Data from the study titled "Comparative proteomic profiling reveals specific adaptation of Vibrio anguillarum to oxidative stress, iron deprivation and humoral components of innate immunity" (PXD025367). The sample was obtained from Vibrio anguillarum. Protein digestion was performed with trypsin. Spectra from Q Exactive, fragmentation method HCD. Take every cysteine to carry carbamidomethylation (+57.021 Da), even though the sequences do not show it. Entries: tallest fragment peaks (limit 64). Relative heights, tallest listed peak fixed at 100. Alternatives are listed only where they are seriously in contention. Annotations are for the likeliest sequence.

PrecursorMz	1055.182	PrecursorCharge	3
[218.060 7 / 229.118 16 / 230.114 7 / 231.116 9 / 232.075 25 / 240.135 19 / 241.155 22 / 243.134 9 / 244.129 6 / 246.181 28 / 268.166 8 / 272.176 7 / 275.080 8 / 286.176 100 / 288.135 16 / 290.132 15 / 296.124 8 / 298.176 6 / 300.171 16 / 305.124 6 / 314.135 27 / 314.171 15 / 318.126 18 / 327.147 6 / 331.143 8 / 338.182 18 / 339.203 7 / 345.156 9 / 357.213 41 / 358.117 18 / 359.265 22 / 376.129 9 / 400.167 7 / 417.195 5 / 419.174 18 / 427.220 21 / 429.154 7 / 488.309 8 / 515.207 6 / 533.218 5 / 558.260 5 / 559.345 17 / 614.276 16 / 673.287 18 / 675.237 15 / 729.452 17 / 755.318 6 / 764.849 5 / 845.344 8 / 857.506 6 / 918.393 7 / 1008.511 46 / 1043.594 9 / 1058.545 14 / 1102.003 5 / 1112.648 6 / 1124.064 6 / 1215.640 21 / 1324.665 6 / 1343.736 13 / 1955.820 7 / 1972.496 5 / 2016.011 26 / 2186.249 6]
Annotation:
m/z 286.176: b3
m/z 1008.511: y18 2+
m/z 357.213: b4
m/z 246.181: y2
m/z 314.135: internal-PTD
m/z 2016.011: y18
m/z 232.075: internal-AC
m/z 359.265: y3
m/z 1215.640: y11
m/z 427.220: internal-PTDL
m/z 673.287: internal-PTDLMD
m/z 318.126: internal-WM
m/z 419.174: internal-TWM
m/z 729.452: y7
m/z 559.345: y5
m/z 229.118: internal-DL
m/z 288.135: internal-TW
m/z 314.171: internal-IAE
m/z 290.132: internal-WM-CO
m/z 1343.736: y12
m/z 231.116: internal-MV
m/z 376.129: internal-CGGT
m/z 345.156: internal-GTW
m/z 1043.594: y9
m/z 243.134: internal-EL
m/z 296.124: internal-PTD-H2O
m/z 268.166: b3-H2O
m/z 275.080: internal-CGG
m/z 331.143: internal-VAC
m/z 488.309: y4
m/z 339.203: b4-H2O
m/z 218.060: internal-CG
m/z 298.176: internal-VPT
m/z 244.129: internal-DK
m/z 857.506: y8
m/z 327.147: internal-GTW-H2O
m/z 558.260: internal-PTDLM
m/z 417.195: internal-WMV
Matches:
  SVVACGGTWMVPTDLMDKGDWQGIAELVK (prob. 90%)
PTMs: only the fixed ones | Formula: C139H219N35O43S3 | Calculated monoisotopic mass: 3162.5188 Da | Bond coverage: 12 of 28 | Neutral mass: 3162.524 Da | Stretches of unproven order: S1-V3, C5-V11, P12-D17, G19-D20, G23-I24, V28-K29